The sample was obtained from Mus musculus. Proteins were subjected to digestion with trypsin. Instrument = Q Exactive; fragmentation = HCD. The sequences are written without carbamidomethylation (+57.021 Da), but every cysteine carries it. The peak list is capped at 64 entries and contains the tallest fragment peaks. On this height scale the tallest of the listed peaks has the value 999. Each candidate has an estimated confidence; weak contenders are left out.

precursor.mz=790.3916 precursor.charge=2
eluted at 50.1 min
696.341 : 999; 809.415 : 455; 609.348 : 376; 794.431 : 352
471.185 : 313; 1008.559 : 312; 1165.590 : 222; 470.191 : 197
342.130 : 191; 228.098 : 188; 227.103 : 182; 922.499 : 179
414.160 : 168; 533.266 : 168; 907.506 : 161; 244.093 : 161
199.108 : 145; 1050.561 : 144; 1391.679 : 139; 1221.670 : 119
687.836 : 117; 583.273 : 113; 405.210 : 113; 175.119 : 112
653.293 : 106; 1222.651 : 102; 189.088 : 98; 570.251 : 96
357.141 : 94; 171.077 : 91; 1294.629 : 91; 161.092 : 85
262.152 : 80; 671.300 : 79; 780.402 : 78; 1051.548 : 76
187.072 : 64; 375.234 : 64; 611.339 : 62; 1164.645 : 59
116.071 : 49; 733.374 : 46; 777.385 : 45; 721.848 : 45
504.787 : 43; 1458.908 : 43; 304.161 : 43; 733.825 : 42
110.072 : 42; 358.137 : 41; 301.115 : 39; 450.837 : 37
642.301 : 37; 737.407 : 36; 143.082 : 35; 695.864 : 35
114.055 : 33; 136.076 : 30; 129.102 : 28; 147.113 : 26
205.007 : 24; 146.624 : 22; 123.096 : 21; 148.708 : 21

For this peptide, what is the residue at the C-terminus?
Arginine, i.e. R.

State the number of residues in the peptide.
13 residues.

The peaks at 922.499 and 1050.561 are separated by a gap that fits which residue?
The distance between the peaks is 128.062, which fits the residue mass of glutamine (Q), 128.059.

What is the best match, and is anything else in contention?
1. STPEDQILYQTER - 99%

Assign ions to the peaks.
136.076: imm(Y)
161.092: a2
171.077: b2-H2O
175.119: y1
189.088: b2
304.161: y2
342.130: int PED
405.210: y3
470.191: int PEDQ
533.266: y4
583.273: int PEDQI
687.836: y11-NH3++
696.341: y5
809.415: y6
922.499: y7
1050.561: y8
1165.590: y9
1294.629: y10
1391.679: y11

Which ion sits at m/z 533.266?
That peak, m/z 533.266, is y4: the last 4 residues (QTER), charge 1+.

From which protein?
Malectin (Mlec, Q6ZQI3), residues 90 to 102.

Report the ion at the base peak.
The annotation at m/z 696.341 is y5, which stands for the last 5 residues (YQTER), charge 1+.

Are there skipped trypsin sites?
None were missed.